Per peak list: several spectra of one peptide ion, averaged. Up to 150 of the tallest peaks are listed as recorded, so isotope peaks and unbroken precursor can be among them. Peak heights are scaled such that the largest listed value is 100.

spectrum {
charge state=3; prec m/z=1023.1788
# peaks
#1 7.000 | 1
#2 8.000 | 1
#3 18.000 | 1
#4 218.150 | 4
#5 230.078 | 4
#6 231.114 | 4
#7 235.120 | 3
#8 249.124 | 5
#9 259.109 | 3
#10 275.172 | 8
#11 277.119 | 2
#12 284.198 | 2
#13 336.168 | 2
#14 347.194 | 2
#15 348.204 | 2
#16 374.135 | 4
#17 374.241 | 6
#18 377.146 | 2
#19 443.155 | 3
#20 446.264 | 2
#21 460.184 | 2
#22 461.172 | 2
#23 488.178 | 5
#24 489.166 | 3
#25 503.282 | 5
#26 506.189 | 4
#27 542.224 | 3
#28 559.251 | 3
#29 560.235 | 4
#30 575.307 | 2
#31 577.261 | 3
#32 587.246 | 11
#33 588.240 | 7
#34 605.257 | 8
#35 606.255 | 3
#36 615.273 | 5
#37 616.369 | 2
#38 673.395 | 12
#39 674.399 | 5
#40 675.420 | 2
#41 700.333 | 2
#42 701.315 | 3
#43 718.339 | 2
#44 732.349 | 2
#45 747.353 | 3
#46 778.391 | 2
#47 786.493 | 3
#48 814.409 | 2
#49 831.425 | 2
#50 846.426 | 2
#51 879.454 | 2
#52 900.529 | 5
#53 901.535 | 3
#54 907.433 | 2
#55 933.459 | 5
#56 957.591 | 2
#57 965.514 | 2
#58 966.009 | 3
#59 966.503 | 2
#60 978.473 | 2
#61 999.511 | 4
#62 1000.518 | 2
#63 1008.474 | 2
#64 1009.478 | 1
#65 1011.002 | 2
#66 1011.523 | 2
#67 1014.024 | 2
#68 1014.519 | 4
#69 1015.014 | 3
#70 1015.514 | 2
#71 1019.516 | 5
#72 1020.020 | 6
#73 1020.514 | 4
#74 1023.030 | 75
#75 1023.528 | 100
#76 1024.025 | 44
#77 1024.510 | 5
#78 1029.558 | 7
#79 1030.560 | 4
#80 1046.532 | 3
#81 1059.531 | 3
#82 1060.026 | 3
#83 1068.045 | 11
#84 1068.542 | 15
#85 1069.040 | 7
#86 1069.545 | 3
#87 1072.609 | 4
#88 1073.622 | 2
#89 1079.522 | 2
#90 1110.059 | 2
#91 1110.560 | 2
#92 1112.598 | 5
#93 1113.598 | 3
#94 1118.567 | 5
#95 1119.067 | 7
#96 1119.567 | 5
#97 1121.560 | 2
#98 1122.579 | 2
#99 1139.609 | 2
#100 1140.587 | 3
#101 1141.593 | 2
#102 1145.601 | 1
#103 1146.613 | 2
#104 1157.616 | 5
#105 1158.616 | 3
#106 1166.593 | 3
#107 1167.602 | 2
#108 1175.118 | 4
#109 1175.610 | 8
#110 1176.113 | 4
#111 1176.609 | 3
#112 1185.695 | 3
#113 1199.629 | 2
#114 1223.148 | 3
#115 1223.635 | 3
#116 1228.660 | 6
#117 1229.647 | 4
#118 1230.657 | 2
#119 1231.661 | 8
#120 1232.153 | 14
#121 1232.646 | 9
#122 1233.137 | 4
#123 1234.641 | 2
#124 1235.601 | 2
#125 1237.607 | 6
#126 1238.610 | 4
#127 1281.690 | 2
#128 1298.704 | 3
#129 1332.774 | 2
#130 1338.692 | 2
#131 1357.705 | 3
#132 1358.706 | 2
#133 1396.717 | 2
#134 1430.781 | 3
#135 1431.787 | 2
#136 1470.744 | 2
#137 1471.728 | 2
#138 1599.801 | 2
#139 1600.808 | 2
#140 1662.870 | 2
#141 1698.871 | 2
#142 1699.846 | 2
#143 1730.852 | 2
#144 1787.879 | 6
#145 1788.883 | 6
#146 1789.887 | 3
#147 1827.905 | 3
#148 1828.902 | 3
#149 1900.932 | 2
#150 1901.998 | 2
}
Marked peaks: 275.17 [y3], 374.24 [y4], 503.28 [y5], 616.37 [y6], 673.40 [y7], 786.49 [y8], 900.53 [y9], 1157.62 [y11], 1228.66 [y12], 1357.71 [y13], 1902.00 [y19], 1175.61 [y23++], 1232.15 [y24++], 1281.69 [y25++], 1338.69 [y26++], 277.12 [b2], 506.19 [b4], 605.26 [b5], 718.34 [b6], 831.43 [b7], 1029.56 [b9], 1166.59 [b10], 1139.61 [y11-H2O], 1140.59 [y11-NH3], 1059.53 [y21-H2O++], 1110.06 [y22-H2O++], 1223.15 [y24-H2O++], 259.11 [b2-H2O], 374.14 [b3-H2O], 488.18 [b4-H2O], 489.17 [b4-NH3], 587.25 [b5-H2O], 588.24 [b5-NH3], 700.33 [b6-H2O], 701.32 [b6-NH3], 814.41 [b7-NH3], 1011.52 [b9-H2O], 732.35 [b14-NH3++], 1011.00 [b19-H2O++], 249.12 [a2], 577.26 [a5], 230.08 [internal-DN], 235.12 [internal-PH], 284.20 [internal-IGL], 336.17 [internal-TPH], 348.20 [internal-PHI], 377.15 [internal-FDN], 606.26 [b5 iso1], 674.40 [y7 iso1], 901.54 [y9 iso1], 1030.56 [b9 iso1], 1060.03 [y21-H2O++ iso1], 1110.56 [y22-H2O++ iso1], 1141.59 [y11-NH3 iso1], 1158.62 [y11 iso1], 1167.60 [b10 iso1], 1176.11 [y23++ iso1], 1176.61 [y23++ iso2], 1223.64 [y24-H2O++ iso1], 1229.65 [y12 iso1], 1230.66 [y12 iso2], 1232.65 [y24++ iso1], 1233.14 [y24++ iso2], 1358.71 [y13 iso1]
ID: EFDNVLLTPHIGGSTQ[+0.9840]EAQENIGLEVAGK (high); alternatively EFDN[+0.9840]VLLTPHIGGSTQEAQENIGLEVAGK (very low)
These differ only in where the modification sits.
Modified residues: deamidation on Q16
Cleavages seen: 18 of 28
Protein: D-3-phosphoglycerate dehydrogenase (serA, P0A9T0)
Location: 283-311

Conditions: Sample source (organism): Escherichia coli. Fragmented by HCD.